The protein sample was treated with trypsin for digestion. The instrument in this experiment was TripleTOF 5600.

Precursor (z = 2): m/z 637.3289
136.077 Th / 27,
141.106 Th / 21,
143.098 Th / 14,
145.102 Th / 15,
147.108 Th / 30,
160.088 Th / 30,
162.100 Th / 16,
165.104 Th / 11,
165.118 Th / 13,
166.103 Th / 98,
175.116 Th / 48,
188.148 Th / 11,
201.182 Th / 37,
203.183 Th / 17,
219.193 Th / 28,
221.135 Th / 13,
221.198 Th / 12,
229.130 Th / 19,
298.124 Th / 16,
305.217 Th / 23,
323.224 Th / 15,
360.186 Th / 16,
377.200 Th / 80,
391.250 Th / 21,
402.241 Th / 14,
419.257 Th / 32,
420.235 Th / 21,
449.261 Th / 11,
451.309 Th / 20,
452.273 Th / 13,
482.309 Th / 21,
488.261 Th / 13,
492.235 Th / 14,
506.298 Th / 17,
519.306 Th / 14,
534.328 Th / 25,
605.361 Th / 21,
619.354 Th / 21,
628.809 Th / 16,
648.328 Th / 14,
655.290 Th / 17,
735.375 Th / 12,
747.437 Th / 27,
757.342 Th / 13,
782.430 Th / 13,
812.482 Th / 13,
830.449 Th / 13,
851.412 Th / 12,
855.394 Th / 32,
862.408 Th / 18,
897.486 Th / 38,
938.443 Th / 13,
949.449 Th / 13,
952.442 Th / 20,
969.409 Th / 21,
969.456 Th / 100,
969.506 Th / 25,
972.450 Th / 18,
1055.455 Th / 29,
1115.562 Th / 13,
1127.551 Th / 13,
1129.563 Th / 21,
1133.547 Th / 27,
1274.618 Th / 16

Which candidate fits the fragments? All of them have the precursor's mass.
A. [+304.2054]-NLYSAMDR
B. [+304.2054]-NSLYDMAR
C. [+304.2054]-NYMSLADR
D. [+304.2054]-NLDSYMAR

Option B: [+304.2054]-NSLYDMAR.

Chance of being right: 0.98
What each peak is: 136.08 -> Imm-Y | 175.12 -> y1+ | 229.13 -> y2-NH3+ | 377.20 -> y3+ | 419.26 -> b1+ | 628.81 -> prec-NH3++ | 655.29 -> y5+ | 782.43 -> b4+ | 855.39 -> y7+